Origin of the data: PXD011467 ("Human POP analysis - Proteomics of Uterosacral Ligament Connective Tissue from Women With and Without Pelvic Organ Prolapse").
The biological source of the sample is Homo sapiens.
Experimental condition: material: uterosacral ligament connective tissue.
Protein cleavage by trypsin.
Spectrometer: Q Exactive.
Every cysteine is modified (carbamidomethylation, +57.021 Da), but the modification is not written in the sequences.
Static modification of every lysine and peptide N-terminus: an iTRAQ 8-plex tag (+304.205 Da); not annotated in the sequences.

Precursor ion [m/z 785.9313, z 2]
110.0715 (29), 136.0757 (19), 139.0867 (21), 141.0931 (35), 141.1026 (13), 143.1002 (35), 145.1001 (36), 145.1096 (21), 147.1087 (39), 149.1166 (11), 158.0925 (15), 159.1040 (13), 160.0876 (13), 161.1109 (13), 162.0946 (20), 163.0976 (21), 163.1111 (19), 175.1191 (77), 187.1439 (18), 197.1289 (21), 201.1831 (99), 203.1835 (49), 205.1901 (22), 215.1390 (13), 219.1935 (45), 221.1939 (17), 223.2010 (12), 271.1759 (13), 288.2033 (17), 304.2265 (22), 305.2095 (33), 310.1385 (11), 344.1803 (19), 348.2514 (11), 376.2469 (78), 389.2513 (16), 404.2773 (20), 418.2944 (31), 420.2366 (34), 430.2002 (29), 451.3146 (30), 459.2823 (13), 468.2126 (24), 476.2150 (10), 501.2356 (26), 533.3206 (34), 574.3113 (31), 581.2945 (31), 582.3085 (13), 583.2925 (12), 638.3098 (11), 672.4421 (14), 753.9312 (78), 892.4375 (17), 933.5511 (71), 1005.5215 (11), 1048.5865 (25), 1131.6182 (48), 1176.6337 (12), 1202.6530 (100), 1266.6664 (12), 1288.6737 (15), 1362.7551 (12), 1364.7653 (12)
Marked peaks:
175.1191	y1 +R
288.2033	y2 +I
389.2513	y3 +T
672.4421	y6 +GIL
933.5511	y8 +FN
1048.5865	y9 +D
376.2469	b1 +A
638.3098	b3 +M(+15.99)D
158.0925	y1-NH3
271.1759	y2-NH3
1131.6182	y10-CH4SO
574.3113	b3-CH4SO
348.2514	a1
753.9312	parent-CH4SO 2+
Assignment: AM(+15.99)DFNGILTIR, probability 99%
Modified residues: oxidation on M2
Chemical formula: C62[13C]7H115N18[15N]O20S
Error: -0.7 ppm
Intensity explained: 29%
Bond coverage: 7 of 10
Source protein: Basement membrane-specific heparan sulfate proteoglycan core protein (HSPG2, P98160)
Residues: 1818-1828
Species: Homo sapiens
Order taken from the database: F4-N5, G6-L8